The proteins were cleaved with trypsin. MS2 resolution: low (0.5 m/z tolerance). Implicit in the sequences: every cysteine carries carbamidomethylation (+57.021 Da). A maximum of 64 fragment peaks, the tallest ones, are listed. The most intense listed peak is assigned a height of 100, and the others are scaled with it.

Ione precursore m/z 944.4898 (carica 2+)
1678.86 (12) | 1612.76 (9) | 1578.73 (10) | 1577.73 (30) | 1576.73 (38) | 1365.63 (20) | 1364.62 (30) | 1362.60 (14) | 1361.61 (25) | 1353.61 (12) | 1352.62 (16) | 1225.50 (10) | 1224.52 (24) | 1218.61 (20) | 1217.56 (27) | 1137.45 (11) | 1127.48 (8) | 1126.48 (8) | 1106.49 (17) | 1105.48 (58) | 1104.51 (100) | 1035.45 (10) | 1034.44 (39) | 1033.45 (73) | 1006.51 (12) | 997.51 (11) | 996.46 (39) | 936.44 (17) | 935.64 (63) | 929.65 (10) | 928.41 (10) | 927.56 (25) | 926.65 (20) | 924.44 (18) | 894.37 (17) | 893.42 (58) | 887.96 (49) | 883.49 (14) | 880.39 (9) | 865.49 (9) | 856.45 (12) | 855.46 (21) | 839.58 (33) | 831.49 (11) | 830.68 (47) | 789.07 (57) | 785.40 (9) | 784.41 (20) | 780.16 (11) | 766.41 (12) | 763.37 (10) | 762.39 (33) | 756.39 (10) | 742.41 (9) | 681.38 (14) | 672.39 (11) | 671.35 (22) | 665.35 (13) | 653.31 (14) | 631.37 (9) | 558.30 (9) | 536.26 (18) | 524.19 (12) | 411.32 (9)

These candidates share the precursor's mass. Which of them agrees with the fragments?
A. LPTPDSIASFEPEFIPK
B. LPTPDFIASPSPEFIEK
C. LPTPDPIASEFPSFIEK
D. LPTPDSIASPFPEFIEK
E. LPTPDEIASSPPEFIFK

B
Matches among the b and y ions: 7 for A, 18 for B, 10 for C, 13 for D and 10 for E.

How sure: confident
Peak assignments: {"536.26": "y(4)", "665.35": "y(5)", "762.39": "y(6)", "1033.45": "y(9)", "1104.51": "y(10)", "1217.56": "y(11)", "1364.62": "y(12)", "1576.73": "y(14)", "789.07": "y(14)++", "839.58": "y(15)++", "887.96": "y(16)++", "524.19": "b(5)", "671.35": "b(6)", "784.41": "b(7)", "855.46": "b(8)", "1126.48": "b(11)", "1352.62": "b(13)", "1612.76": "b(15)", "653.31": "b(6)-H2O", "766.41": "b(7)-H2O", "924.44": "b(9)-H2O", "756.39": "a(7)", "935.64": "p-H2O++", "672.39": "b(6) isotope", "763.37": "y(6) isotope", "785.40": "b(7) isotope", "856.45": "b(8) isotope", "1034.44": "y(9) isotope", "1105.48": "y(10) isotope", "1218.61": "y(11) isotope", "1353.61": "b(13) isotope", "1365.63": "y(12) isotope", "1577.73": "y(14) isotope"}